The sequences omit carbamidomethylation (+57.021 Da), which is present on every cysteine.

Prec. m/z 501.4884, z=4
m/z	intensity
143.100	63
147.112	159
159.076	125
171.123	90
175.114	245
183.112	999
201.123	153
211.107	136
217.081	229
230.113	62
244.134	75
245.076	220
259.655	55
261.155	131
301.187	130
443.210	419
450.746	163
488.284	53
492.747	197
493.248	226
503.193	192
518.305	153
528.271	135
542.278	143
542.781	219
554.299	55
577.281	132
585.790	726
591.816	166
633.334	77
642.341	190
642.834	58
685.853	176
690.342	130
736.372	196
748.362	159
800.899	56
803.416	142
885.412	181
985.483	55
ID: ASDEETSTVVVHDDAGSKR, 0.99
Precursor mass error: +0.3 ppm
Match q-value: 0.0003
Measured neutral mass: 2001.924 Da
Order not shown by the fragments: A1-S2, A15-R19
Peak annotations: y5 = 518.305; y5(2+) = 259.655; y6 +D = 633.334; y7 +D = 748.362; y8 +H = 885.412; y8(2+) = 443.210; y9(2+) +V = 492.747; y10(2+) +V = 542.278; y11(2+) +V = 591.816; y12(2+) +T = 642.341; y13(2+) +S = 685.853; y14(2+) +T = 736.372; y15(2+) +E = 800.899; y16(3+) +E = 577.281; b2 +AS = 159.076; y9(2+) M+1 = 493.248

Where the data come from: The sample derives from Musa AAB Group. Experimental condition: material: fruit pulp; extract: phenol extraction, ammonium acetate precipitation, tryptic digest. The digest was prepared with trypsin. The data come from Q Exactive.